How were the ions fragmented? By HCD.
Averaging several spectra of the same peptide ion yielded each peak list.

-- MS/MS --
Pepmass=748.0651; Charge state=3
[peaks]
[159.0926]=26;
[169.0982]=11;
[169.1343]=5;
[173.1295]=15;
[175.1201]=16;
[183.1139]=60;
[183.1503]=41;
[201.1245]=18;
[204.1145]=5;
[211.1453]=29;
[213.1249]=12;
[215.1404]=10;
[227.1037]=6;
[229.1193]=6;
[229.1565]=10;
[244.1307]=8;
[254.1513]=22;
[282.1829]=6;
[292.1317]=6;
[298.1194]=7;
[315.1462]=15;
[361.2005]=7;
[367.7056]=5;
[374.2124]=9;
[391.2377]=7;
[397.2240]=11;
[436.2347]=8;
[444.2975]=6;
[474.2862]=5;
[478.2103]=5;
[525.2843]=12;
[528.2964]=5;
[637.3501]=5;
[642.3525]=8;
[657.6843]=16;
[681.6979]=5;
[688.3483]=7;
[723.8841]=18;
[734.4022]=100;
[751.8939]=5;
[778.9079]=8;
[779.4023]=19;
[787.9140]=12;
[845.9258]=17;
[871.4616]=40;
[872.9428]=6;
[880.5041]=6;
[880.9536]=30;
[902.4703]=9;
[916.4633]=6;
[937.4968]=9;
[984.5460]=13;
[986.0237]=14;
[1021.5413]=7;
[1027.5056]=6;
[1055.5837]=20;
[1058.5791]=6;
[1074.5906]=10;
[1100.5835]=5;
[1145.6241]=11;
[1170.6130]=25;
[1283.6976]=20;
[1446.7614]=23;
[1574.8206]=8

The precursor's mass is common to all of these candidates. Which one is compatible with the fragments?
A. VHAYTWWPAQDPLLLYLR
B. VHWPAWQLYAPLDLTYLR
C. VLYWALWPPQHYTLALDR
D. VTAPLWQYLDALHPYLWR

The answer is D. b and y ions matched in the spectrum: 2 for A, 2 for B, 1 for C and 23 for D.

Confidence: 99%
Assigned peaks:
y(5)	734.4022
b(2)-H2O	183.1139
int PL-CO	183.1503
y(6)	871.4616
y(13)++	880.9536
int PL	211.1453
imm(W)	159.0926
y(9)	1170.6130
y(11)	1446.7614
b(3)-H2O	254.1513
y(10)	1283.6976
y(8)	1055.5837
y(11)++	723.8841
b(2)	201.1245
y(1)	175.1201
y(15)+++	657.6843
a(2)	173.1295
int WQ	315.1462
y(15)++	986.0237
y(7)	984.5460
y(12)++	787.9140
int PLWQ	525.2843
int PLW	397.2240
int AP	169.0982
y(14)++	937.4968
int PYL	374.2124
y(12)	1574.8206
y(10)++	642.3525
y(6)++	436.2347
y(12)-H2O++	778.9079
y(16)++	1021.5413
int PLWQY	688.3483
y(2)	361.2005
int APL	282.1829
int LD	229.1193
int QY	292.1317
y(3)	474.2862
y(8)++	528.2964
y(4)	637.3501
y(5)++	367.7056
int WQY	478.2103